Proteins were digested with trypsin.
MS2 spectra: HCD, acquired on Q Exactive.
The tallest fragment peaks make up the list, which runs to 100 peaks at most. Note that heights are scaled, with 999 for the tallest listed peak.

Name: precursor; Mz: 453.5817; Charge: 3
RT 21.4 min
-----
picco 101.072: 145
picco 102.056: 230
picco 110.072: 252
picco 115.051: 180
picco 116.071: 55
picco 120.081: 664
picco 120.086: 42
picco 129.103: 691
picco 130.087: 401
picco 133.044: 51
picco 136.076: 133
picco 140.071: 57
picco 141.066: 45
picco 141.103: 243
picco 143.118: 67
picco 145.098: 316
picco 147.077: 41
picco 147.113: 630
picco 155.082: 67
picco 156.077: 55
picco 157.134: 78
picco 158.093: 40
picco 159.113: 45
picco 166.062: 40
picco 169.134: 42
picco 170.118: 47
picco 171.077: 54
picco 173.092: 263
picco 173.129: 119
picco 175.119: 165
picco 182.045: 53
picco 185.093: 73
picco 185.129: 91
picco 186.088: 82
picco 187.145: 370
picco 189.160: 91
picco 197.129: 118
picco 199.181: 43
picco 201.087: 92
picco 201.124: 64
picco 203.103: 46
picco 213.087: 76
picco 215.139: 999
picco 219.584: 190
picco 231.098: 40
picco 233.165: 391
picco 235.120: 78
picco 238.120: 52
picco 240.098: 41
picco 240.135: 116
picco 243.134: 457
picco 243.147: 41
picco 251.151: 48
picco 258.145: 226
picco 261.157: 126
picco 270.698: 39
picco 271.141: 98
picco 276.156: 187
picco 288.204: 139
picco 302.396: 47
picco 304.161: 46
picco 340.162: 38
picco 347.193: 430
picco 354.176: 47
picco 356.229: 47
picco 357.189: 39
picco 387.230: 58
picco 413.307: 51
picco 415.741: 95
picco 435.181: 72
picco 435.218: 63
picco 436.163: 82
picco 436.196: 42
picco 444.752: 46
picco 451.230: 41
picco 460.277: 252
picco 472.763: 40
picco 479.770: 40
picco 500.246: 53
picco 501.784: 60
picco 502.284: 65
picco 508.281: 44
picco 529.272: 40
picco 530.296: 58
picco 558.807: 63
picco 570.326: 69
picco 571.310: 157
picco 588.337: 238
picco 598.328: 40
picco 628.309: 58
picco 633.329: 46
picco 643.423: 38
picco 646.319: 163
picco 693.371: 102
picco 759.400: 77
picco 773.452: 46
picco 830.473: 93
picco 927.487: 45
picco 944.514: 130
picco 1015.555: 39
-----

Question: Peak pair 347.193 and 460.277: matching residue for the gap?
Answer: The step is 113.084; leucine or isoleucine (L/I) has residue mass 113.084 and matches it.

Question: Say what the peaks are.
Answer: 147.113 -> y1 | 276.156 -> y2 | 347.193 -> y3 | 460.277 -> y4 | 588.337 -> y5 | 830.473 -> y6 | 415.741 -> y6(2+) | 944.514 -> y7 | 472.763 -> y7(2+) | 1015.555 -> y8 | 508.281 -> y8(2+) | 558.807 -> y9(2+) | 243.134 -> b2 | 129.103 -> y1-18 | 130.087 -> y1-17 | 258.145 -> y2-18 | 570.326 -> y5-18 | 571.310 -> y5-17 | 927.487 -> y7-17 | 215.139 -> a2 | 529.272 -> int(TANK(gg)) | 598.328 -> int(NK(gg)QL) | 101.072 -> immonium Q | 102.056 -> immonium E

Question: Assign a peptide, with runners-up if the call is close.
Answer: LETANK(gg)QLAEK - confident, 99%

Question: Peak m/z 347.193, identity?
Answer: Ion: y3. m/z: 347.193. Corresponds to the last 3 residues (AEK), charge 1+.